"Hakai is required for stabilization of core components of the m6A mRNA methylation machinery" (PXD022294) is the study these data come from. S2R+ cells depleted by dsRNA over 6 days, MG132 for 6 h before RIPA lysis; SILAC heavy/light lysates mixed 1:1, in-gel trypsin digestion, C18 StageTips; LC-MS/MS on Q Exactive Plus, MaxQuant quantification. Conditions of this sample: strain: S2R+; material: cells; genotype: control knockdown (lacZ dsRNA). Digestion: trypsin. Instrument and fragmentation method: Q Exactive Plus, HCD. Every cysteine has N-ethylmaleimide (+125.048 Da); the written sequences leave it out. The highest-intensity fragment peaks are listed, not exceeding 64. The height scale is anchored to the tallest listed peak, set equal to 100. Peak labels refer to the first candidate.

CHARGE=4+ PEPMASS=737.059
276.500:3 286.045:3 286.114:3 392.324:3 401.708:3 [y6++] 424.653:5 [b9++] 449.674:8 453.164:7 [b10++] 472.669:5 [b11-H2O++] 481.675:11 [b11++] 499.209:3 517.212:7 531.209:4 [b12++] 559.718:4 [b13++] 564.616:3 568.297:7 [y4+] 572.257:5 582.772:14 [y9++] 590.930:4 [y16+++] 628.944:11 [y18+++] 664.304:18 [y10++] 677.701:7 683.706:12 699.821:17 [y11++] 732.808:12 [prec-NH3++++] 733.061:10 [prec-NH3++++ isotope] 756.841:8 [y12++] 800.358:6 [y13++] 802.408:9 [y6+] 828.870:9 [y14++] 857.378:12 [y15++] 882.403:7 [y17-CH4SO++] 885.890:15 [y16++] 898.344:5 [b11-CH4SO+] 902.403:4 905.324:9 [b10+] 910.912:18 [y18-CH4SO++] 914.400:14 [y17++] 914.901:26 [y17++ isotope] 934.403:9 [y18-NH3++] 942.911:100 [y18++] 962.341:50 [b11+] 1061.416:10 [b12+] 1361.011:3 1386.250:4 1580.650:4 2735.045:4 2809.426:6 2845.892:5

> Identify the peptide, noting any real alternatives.
YHDM(ox)GGGGGGGVGGGGGSNAYSM(ox)QPHHQQR 99%